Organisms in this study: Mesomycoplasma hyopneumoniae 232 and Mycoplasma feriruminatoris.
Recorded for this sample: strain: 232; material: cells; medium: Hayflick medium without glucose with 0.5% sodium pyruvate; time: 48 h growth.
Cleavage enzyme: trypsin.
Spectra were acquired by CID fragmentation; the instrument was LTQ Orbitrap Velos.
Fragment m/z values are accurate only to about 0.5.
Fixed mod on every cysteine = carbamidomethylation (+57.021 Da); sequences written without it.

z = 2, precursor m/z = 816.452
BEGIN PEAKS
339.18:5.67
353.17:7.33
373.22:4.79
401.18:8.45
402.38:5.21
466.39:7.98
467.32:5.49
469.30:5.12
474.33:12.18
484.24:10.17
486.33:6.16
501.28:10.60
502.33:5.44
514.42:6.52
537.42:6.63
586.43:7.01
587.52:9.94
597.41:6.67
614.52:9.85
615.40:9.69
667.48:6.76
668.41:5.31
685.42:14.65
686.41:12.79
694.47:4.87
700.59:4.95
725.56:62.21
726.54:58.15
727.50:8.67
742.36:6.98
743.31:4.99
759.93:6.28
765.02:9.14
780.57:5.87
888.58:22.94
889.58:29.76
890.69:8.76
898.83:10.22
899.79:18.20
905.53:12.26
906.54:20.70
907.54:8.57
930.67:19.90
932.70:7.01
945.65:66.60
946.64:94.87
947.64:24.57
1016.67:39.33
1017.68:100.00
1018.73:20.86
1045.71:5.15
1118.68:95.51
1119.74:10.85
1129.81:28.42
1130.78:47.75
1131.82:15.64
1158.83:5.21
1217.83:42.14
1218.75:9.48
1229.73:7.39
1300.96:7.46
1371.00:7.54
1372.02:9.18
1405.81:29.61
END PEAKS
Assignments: y4 at 474.33, y5 +I at 587.52, y6 +I at 700.59, y8 +DD at 930.67, y9 +S at 1017.68, y10 +T at 1118.68, y11 +V at 1217.83, y13 +GM at 1405.81, y14++ +I at 759.93, b5 at 514.42, b6 +T at 615.40, b9 +SDD at 932.70, b10 +I at 1045.71, b11 +I at 1158.83, y13-H2O++ at 694.47, b6-H2O at 597.41, a5 at 486.33, y9 isotope at 1018.73, y10 isotope at 1119.74, y11 isotope at 1218.75
Hits: {"LIGMVTSDDIIDIVK": "very strong, 99%"}
Modified residues: none
Theoretical neutral mass: 1630.8852 Da
Explained intensity: 35%
Protein match: Magnesium transporter MgtE (mgtE, Q600H0)
Location: 236-250
Species: Mesomycoplasma hyopneumoniae
Observed mass: 1630.889 Da